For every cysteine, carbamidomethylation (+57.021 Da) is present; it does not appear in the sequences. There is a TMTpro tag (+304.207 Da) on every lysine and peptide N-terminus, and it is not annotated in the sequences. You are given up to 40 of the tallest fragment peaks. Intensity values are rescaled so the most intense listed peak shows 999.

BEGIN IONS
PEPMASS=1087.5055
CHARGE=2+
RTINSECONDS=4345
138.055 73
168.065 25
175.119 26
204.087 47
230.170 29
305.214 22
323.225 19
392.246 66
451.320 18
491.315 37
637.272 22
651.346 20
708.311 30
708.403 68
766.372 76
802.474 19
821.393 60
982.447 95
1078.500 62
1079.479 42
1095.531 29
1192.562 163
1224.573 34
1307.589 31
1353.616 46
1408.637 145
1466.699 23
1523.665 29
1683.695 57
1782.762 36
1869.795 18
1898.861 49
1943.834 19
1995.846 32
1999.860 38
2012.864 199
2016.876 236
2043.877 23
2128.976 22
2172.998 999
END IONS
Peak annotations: y1 (175.119); y5 (637.272); y6 (708.311); y7 (821.393); y9 (1079.479); y10 (1192.562); y11 (1307.589); y12 (1408.637); y13 (1523.665); y14 (1683.695); y15 (1782.762); b1 (392.246); b2 (491.315); b3 (651.346); b4 (766.372); b6 (982.447); b7 (1095.531); b8 (1224.573); b9 (1353.616); b10 (1466.699); parent-H2O^2 (1078.500); intact tag (305.214)
Possible peptides:
* SVCDTDIEELASNCTR - 99%
Modifications: only the fixed ones
Molecular formula: C80[13C]7H145N23[15N]2O35S2
Calculated monoisotopic mass: 2172.9952 Da
Bond coverage: 12 of 15
Taxon: Rattus norvegicus
Neutral mass: 2172.996 Da
Residues the ladder does not order: S12-T15

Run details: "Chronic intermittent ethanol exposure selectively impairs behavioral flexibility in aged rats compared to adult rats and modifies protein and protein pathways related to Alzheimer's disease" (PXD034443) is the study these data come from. Source organism: Rattus norvegicus. Experimental condition: material: hippocampus; time: young adult (8 weeks old at start); tmt mix: ethanol gavage and water gavage rats; fraction: 9. The peptides come from proteins digested with trypsin. The data come from Q Exactive HF.